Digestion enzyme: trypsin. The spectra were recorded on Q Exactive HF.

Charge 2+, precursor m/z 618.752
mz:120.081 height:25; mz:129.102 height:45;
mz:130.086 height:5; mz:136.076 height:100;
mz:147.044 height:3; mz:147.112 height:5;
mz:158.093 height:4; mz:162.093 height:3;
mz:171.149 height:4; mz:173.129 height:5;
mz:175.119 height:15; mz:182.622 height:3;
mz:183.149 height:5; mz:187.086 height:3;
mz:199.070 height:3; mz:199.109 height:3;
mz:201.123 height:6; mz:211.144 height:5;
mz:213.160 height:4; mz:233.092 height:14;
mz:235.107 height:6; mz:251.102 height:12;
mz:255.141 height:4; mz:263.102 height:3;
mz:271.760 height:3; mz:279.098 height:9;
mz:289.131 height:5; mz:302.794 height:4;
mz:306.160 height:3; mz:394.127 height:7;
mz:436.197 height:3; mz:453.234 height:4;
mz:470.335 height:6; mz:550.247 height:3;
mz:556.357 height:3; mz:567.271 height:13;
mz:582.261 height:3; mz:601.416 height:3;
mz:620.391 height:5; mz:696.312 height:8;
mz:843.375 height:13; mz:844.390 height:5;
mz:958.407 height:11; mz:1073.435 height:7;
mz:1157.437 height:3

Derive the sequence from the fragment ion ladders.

Precursor: m/z 618.752; charge: 2+; neutral mass: 1235.489 Da.

y series, C-terminal end first, starting from the mass of water plus a proton (19.018):
y1 175.119: +156.101 = R
y2 306.160: +131.041 = M
y4 567.271: +261.111 = a gap that may be F + N (this step gives no order)
y5 696.312: +129.041 = E
y6 843.375: +147.063 = F
y7 958.407: +115.032 = D
y8 1073.435: +115.028 = D
Step from the last y ion to MH+: 163.06 = Y

Here is the b series, read from the N-terminus and starting from a proton (1.007):
b2 279.098: +278.091 = a gap that may be D + Y, or F + M, or M + M(+15.99) (this step gives no order)
b3 394.127: +115.029 = D

Result: YDDFE<261.111>MR, incomplete where a mass is shown.

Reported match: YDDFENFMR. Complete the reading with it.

261.111: NF, 261.111 by calculation
Peptide mass: 1235.492 Da (calculated).

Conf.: very strong
Ions assigned:
immonium F: 120.081
immonium Y: 136.076
y1-NH3: 158.093
y1: 175.119
internal-DF-CO: 235.107
a2: 251.102
internal-DF: 263.102
b2: 279.098
y2-NH3: 289.131
y2: 306.160
b3: 394.127
y3-NH3: 436.197
y4-NH3: 550.247
y4: 567.271
y5: 696.312
y6: 843.375
y7: 958.407
y8: 1073.435